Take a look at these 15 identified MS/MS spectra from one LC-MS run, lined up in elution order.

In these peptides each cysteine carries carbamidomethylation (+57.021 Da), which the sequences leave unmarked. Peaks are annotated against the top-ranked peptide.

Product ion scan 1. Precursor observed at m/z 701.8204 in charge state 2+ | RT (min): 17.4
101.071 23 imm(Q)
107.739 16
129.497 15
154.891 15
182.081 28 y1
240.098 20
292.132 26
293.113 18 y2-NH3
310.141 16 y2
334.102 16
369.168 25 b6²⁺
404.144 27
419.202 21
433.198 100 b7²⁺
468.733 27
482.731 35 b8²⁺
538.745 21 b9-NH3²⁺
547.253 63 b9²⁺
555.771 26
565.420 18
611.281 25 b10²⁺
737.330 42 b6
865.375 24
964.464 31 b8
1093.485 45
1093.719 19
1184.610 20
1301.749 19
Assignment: RAQHEDQVEQY
Confidence: firm, 99%
Precursor mass error: -0.8 ppm; Species: Homo sapiens; Precursor neutral mass: 1401.626 Da; Residues the ladder does not order: R1-D6

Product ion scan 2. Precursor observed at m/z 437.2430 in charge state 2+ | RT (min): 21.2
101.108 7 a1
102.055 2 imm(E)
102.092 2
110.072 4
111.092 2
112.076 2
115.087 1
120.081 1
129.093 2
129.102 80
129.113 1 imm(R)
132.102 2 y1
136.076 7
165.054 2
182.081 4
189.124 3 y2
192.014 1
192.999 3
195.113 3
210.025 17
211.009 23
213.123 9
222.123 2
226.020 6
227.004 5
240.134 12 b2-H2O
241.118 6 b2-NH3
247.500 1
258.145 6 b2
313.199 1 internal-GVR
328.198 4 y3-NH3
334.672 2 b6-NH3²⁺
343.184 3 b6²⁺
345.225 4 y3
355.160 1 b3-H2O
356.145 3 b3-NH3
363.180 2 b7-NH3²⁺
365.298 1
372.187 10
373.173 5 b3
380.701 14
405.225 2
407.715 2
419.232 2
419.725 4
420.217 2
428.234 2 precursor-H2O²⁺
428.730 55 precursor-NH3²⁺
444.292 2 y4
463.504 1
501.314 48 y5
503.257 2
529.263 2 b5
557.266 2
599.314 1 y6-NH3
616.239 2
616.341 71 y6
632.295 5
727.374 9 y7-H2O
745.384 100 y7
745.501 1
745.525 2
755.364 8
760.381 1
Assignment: KEDGVRGL
Confidence: firm, 99%
Precursor mass error: -0.2 ppm; Species: Homo sapiens; Precursor neutral mass: 872.471 Da; Residues the ladder does not order: none

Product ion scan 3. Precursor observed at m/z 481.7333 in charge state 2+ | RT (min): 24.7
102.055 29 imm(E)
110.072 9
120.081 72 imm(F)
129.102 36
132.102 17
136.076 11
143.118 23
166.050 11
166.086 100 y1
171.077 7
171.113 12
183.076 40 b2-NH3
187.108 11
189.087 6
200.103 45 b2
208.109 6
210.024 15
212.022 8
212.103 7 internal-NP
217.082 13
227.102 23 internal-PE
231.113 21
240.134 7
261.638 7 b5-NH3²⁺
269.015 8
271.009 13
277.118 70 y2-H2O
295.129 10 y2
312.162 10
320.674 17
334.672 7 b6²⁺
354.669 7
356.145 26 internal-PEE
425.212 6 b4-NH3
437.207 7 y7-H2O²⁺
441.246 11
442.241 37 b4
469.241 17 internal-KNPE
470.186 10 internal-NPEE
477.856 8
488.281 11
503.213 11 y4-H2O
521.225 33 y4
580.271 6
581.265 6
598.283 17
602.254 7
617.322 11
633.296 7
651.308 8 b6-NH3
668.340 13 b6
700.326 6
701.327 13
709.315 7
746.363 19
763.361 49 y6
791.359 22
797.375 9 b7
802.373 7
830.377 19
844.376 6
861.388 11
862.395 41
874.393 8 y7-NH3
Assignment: AQKNPEEF
Confidence: firm, 99%
Precursor mass error: +1.6 ppm; Species: Homo sapiens; Precursor neutral mass: 961.452 Da; Residues the ladder does not order: A1-Q2, K3-N4, P5-E6

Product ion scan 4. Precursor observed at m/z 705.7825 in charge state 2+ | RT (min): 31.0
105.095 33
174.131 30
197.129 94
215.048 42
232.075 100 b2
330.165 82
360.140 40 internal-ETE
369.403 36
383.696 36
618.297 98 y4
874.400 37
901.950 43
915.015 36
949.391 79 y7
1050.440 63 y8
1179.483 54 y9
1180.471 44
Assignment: ACETESDQREW
Confidence: good, 90%
Precursor mass error: -0.9 ppm; Species: Homo sapiens; Precursor neutral mass: 1409.550 Da; Residues the ladder does not order: A1-C2, E5-D7, Q8-W11

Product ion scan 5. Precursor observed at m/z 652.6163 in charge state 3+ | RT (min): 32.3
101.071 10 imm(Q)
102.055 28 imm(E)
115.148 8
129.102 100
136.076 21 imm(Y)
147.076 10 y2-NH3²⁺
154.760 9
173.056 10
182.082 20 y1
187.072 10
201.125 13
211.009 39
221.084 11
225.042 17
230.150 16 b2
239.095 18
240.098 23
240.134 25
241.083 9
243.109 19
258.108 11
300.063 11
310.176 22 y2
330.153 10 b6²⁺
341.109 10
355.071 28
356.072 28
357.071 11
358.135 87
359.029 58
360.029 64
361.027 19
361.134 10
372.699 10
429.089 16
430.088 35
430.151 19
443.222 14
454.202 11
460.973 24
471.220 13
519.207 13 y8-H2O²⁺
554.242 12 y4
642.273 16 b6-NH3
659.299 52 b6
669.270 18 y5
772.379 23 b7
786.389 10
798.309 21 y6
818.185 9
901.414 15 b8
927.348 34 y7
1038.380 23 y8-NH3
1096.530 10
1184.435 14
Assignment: TKDGEQIEQEEDDEKY
Confidence: firm, 99%
Precursor mass error: -0.5 ppm; Species: Homo sapiens; Precursor neutral mass: 1954.827 Da; Residues the ladder does not order: T1-K2, D3-Q6, D13-E14

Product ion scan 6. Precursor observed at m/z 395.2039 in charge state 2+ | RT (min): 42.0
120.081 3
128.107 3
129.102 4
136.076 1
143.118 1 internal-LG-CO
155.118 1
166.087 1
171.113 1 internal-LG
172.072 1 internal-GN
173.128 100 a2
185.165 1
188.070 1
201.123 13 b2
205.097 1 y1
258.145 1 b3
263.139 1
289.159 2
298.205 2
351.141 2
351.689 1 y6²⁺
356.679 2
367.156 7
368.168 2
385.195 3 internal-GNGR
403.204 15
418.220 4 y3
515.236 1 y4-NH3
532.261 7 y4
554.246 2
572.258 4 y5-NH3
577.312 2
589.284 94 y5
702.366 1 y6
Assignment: SLGNGRW
Confidence: firm, 99%
Precursor mass error: +0.4 ppm; Species: Homo sapiens; Precursor neutral mass: 788.393 Da; Residues the ladder does not order: G5-R6

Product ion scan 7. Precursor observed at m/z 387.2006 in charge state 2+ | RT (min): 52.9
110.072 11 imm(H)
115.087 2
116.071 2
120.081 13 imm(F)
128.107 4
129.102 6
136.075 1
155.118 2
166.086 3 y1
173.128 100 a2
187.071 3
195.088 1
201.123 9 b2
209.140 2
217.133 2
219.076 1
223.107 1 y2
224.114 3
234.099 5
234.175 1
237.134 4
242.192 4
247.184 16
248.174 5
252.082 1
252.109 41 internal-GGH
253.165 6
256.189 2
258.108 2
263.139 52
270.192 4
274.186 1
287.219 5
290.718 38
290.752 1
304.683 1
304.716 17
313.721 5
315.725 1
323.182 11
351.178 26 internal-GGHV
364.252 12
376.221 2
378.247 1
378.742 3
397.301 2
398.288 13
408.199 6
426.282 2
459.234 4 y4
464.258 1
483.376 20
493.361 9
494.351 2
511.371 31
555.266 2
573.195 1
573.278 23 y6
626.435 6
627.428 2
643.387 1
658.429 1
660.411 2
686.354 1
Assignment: SLGGHVGF
Confidence: firm, 99%
Precursor mass error: -0.2 ppm; Species: Homo sapiens; Precursor neutral mass: 772.387 Da; Residues the ladder does not order: S1-L2, H5-V6

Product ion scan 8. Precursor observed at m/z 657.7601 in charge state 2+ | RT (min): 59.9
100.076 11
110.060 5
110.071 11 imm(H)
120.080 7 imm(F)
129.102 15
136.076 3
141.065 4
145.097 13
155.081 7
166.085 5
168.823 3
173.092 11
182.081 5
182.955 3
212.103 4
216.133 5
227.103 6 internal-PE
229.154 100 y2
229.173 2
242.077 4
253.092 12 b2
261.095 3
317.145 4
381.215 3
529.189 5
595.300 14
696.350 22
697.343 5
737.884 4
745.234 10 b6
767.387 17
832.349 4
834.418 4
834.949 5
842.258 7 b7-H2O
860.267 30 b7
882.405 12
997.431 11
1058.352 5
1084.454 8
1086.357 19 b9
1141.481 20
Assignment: HDFDDDDPEPL
Confidence: good, 90%
Precursor mass error: +0.7 ppm; Species: Homo sapiens; Precursor neutral mass: 1313.506 Da; Residues the ladder does not order: H1-D2, F3-D6, P8-E9, P10-L11
Apparently also in the isolation window: ATGSDDATCRLF (2+, m/z 657.29): y1 at 166.09; b2 at 173.09; b4 at 317.15; y4 at 595.30; y5 at 696.35; y6 at 767.39; y7 at 882.41; y8 at 997.43

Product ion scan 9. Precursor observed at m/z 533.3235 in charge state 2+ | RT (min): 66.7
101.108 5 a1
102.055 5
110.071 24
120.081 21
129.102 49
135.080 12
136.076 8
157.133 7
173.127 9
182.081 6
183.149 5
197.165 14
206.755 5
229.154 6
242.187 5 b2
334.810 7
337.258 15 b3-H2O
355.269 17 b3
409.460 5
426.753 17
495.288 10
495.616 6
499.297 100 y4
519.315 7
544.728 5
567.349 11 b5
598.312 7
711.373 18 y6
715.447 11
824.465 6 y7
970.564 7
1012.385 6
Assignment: KLIPDPRNL
Confidence: good, 90%
Precursor mass error: -1.7 ppm; Species: Homo sapiens; Precursor neutral mass: 1064.632 Da; Residues the ladder does not order: K1-L2, P4-D5, P6-L9

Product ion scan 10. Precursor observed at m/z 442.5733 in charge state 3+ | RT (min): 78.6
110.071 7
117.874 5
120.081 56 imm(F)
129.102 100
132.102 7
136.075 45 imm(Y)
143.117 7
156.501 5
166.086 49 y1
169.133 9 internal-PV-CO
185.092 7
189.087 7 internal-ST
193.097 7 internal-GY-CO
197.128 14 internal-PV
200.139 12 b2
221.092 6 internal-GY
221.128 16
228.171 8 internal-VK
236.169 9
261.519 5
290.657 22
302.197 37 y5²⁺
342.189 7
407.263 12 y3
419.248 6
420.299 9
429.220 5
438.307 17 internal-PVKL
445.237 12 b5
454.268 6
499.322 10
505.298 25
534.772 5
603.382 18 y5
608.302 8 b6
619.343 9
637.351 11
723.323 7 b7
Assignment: AKSTGYDPVKLF
Confidence: firm, 99%
Precursor mass error: -3.5 ppm; Species: Homo sapiens; Precursor neutral mass: 1324.698 Da; Residues the ladder does not order: A1-K2, S3-G5, P8-V9, K10-L11

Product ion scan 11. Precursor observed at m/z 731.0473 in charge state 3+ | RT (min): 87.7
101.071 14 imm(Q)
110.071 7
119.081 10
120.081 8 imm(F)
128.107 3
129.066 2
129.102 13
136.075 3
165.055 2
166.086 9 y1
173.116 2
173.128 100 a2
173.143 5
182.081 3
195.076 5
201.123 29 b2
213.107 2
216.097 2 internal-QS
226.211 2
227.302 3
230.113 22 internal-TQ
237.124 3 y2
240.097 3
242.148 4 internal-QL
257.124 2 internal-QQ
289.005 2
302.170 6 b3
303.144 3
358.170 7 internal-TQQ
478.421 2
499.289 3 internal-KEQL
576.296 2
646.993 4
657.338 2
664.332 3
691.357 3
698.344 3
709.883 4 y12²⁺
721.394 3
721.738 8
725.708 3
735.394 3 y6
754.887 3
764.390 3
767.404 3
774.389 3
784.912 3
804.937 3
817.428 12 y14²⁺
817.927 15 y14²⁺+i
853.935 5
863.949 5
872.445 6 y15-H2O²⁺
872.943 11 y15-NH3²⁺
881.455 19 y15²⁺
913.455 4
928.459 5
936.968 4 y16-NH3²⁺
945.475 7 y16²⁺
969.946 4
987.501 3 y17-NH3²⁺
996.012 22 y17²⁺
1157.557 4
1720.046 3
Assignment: TVTQQSQEEVARVKEQLAF
Confidence: good, 90%
Precursor mass error: -3.6 ppm; Species: Homo sapiens; Precursor neutral mass: 2190.120 Da; Residues the ladder does not order: T1-V2, S6-Q7, E8-V13, K14-L17

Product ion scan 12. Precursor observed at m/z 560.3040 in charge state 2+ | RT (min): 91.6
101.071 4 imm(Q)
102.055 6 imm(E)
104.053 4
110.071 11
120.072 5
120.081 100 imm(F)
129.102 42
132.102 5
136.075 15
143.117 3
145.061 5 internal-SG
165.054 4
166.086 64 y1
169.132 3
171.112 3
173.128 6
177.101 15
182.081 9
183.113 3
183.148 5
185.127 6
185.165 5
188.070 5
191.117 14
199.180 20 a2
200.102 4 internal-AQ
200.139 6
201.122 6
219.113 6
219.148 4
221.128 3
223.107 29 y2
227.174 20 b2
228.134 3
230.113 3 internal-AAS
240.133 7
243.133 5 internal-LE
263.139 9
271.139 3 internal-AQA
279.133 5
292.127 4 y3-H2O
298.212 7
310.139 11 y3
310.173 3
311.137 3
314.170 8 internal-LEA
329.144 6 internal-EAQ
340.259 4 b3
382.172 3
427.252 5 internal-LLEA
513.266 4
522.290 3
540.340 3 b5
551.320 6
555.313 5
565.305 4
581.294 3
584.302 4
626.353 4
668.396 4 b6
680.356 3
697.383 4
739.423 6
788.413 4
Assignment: ILLEAQAASGF
Confidence: firm, 99%
Precursor mass error: -3.3 ppm; Species: Homo sapiens; Precursor neutral mass: 1118.593 Da; Residues the ladder does not order: E4-A5

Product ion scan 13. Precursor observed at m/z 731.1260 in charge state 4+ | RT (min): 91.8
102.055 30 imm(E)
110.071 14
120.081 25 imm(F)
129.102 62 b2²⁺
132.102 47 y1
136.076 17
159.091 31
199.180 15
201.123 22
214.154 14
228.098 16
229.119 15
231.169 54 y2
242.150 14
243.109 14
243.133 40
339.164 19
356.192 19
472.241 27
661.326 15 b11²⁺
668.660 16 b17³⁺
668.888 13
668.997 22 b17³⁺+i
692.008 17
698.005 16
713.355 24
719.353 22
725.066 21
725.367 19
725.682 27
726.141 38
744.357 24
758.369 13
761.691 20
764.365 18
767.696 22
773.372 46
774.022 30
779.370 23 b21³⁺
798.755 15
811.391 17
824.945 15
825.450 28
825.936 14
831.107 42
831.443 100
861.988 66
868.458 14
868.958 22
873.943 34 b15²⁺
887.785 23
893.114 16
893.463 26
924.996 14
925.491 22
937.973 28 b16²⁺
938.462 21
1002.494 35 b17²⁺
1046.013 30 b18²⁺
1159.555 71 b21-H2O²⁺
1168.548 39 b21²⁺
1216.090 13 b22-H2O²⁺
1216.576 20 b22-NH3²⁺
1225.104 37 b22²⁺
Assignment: KKICDFENASKPQSIQESTGSIIEVL
Confidence: good, 90%
Precursor mass error: -3.5 ppm; Species: Homo sapiens; Precursor neutral mass: 2920.475 Da; Residues the ladder does not order: I3-K11, P12-I15, T19-S21, I23-E24

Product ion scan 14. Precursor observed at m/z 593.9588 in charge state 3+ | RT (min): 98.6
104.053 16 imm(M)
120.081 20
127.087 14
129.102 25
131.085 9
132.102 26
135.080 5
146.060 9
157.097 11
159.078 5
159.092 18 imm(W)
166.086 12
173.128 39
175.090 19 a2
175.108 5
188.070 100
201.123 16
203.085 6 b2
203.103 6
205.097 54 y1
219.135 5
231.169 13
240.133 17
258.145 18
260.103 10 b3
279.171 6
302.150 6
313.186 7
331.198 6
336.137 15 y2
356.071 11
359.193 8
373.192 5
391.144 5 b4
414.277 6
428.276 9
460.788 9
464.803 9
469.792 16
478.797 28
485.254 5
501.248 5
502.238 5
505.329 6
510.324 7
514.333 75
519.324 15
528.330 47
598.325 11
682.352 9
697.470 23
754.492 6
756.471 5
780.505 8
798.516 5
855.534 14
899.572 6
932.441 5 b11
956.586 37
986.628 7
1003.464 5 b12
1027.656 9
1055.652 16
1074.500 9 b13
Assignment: AMGMLAGAATGAALGSLMW
Confidence: good, 90%
Precursor mass error: +1.6 ppm; Species: Homo sapiens; Precursor neutral mass: 1778.855 Da; Residues the ladder does not order: A1-M2, L5-G11, L14-L17
Apparently also in the isolation window: SIKRLVTTGVL (2+, m/z 593.88): y1 at 132.10; b2 at 201.12; y2 at 231.17; b6 at 697.47; b7 at 798.52; b9 at 956.59; y9 at 986.63; b10 at 1055.65

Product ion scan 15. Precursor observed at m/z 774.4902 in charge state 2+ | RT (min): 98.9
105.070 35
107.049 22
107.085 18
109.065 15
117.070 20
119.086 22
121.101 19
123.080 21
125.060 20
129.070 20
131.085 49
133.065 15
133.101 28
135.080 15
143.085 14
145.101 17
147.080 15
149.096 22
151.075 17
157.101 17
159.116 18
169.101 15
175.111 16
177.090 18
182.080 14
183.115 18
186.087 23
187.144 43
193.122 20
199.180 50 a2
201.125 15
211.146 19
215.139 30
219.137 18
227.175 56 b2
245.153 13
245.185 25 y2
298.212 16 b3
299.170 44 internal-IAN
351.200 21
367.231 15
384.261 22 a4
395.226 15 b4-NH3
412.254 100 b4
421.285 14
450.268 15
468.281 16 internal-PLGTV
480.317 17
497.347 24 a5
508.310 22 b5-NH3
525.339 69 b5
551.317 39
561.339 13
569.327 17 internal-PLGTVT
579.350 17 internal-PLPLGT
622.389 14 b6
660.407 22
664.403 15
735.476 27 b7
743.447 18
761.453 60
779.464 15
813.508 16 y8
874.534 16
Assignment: IIANIPLPLGTVTIL
Confidence: firm, 99%
Precursor mass error: -2.6 ppm; Precursor neutral mass: 1546.966 Da; Residues the ladder does not order: P8-T13

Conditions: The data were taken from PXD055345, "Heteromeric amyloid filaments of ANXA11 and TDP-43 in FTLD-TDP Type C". Sample organism: Homo sapiens. Recorded for this sample: material: prefrontal cortex, sarkosyl-insoluble filament extract; clinical group: FTLD-TDP type C; extract: sarkosyl-insoluble, chymotrypsin digest; fraction: 5. The enzyme used for digestion was chymotrypsin. Peptides were fragmented with HCD and the spectra were recorded on Q Exactive Plus.